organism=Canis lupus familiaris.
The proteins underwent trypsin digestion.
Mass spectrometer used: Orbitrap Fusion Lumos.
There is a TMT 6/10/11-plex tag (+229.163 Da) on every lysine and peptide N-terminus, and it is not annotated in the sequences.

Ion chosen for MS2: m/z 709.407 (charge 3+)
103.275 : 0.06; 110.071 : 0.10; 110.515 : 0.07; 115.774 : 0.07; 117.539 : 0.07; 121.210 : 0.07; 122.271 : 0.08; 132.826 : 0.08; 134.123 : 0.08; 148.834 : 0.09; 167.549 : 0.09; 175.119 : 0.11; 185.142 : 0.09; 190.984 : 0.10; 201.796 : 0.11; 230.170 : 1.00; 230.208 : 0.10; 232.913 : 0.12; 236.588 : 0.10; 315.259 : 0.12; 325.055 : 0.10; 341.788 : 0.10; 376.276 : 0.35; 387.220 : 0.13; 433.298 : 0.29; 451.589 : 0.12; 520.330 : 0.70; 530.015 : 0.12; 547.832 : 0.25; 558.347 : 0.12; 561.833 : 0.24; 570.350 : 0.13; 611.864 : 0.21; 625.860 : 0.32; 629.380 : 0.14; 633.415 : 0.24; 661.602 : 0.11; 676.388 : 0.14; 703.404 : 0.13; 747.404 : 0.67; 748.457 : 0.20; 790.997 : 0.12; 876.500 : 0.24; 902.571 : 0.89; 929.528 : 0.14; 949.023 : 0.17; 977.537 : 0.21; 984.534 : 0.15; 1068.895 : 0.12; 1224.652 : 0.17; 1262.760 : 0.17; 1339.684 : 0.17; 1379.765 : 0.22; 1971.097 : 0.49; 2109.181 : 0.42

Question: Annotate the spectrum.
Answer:
m/z 376.28: y1
m/z 433.30: y2
m/z 520.33: y3
m/z 633.42: y4
m/z 876.50: y6
m/z 1224.65: y9
m/z 902.57: b4
m/z 561.83: b6 2+
m/z 625.86: b7 2+
m/z 1379.77: b8
m/z 747.40: b9 2+
m/z 703.40: precursor-H2O 3+
m/z 230.17: intact tag

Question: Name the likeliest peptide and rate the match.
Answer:
#1 SLKDGYQENISGK - almost certain